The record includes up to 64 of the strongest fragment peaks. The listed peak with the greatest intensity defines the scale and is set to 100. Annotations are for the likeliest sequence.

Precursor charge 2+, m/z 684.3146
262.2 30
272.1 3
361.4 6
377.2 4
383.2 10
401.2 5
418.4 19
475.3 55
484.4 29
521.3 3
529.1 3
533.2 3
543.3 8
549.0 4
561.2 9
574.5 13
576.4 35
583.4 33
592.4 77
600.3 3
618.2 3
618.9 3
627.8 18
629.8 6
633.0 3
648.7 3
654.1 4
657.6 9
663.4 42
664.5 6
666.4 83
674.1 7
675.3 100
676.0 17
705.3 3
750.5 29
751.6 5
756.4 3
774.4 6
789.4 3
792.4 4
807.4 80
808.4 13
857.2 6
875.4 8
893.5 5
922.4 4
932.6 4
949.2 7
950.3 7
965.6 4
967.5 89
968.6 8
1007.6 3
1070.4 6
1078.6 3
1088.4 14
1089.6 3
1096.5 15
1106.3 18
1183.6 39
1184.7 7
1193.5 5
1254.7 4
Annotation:
y2	262.2
b3	272.1
y3	361.4
b4-H2O	383.2
b4	401.2
y4	418.4
y5	475.3
y10^2+	484.4
a5	533.2
b5-H2O	543.3
y11^2+	549.0
b5	561.2
y6	576.4
y12-H2O^2+	583.4
y12^2+	592.4
b6-H2O	600.3
b6	618.2
y13^2+	627.8
y7	663.4
y7 isotope	664.5
parent-H2O^2+	675.3
b7	705.3
y8	750.5
y8 isotope	751.6
b8-H2O	774.4
y9-H2O	789.4
b8	792.4
y9	807.4
y9 isotope	808.4
b9-H2O	875.4
b9	893.5
a10	922.4
b10-H2O	932.6
y10	967.5
y10 isotope	968.6
b11	1007.6
b12-H2O	1088.4
b12-H2O isotope	1089.6
y11	1096.5
y12	1183.6
y12 isotope	1184.7
b13	1193.5
y13	1254.7
Top candidate: IASEC[Carbamidomethyl]GSSTGGVSR
Confidence: 0.99
Runners-up: none
Error: -0.0 ppm; Share of listed intensity explained: 80%; Bonds covered: 13 of 13; Residues whose order the peaks leave open: none

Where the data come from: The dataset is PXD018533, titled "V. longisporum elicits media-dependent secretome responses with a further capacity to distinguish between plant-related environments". The specimen is from Verticillium longisporum. Supernatant proteins precipitated with TCA/acetone, separated by 12% SDS-PAGE, lanes cut into ten slices, in-gel trypsin digestion; C18 PepMap nano-LC with LTQ Velos Pro MS/MS; Proteome Discoverer Sequest/Mascot search, spectral counting. Experimental condition: strain: Vl43; material: culture supernatant (exoproteome); medium: simulated xylem medium; time: 4 days in test medium after 4 days pre-culture. Digestion protease: trypsin. Which instrument and fragmentation? LTQ Orbitrap Velos and CID. Fragment m/z values are accurate only to about 0.5.